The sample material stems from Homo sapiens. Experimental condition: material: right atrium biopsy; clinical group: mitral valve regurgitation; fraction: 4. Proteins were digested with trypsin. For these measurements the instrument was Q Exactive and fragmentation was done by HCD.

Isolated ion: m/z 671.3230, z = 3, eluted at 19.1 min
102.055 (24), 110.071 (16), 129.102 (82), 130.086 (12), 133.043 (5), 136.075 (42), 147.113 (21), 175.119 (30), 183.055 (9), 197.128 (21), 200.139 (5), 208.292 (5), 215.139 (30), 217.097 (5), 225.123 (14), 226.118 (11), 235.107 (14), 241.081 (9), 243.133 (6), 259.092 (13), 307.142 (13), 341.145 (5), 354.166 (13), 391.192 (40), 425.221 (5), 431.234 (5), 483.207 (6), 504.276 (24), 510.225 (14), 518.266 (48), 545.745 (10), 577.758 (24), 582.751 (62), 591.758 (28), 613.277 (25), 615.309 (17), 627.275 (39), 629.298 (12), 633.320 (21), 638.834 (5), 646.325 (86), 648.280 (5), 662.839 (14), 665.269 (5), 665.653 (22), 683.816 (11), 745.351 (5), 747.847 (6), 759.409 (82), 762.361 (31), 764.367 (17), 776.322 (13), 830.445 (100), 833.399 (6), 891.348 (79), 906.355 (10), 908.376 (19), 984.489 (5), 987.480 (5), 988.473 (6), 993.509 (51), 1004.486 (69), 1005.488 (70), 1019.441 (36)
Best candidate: none found